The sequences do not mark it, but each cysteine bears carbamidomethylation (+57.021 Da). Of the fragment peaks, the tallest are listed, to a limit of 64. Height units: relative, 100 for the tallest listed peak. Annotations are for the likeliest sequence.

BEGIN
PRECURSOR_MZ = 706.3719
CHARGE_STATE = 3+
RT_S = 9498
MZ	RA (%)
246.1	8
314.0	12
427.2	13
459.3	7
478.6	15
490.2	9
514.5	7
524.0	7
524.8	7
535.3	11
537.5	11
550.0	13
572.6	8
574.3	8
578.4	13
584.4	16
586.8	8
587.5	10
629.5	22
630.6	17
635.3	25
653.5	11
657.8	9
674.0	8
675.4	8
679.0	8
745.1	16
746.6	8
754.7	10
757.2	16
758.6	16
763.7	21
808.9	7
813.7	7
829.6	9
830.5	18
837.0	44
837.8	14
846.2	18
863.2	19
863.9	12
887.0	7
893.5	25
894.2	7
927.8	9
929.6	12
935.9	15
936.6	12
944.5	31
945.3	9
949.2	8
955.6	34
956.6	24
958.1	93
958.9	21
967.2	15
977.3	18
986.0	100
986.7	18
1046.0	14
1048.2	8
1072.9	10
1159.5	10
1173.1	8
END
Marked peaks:
584.4 y5
830.5 y7 +MD
587.5 y11^2+
846.2 y15^2+
967.2 y17^2+ +EI
314.0 b3 +AIE
427.2 b4 +I
574.3 b5 +F
944.5 b8 +EQI
929.6 b17^2+
986.0 b18^2+ +L
514.5 y9-H2O^2+
837.0 y15-H2O^2+
958.1 y17-H2O^2+
758.6 b14-H2O^2+
675.4 a6
945.3 b8 isotope
Match: AIEIFEQIGANTMDNPLLK
Estimated confidence: 0.90
Formula: C94H153N23O30S | Precursor error: +3.0 ppm | Cleavages seen: 9 of 18 | From protein: Beta-soluble NSF attachment protein (NAPB, P81126) | Protein positions: 181-199 | Species: Bos taurus | Observed mass: 2116.094 Da

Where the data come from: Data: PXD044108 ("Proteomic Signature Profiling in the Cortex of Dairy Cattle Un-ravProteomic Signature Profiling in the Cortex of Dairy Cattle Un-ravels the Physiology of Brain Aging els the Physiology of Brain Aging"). The sample was taken from Bos taurus. The sample: material: brain cortex; health: healthy; treatment: aged (16-24 years). Proteolytic enzyme: trypsin. The instrument was LTQ Orbitrap, and the fragmentation method was CID. Expect fragment mass errors of up to 0.5 m/z.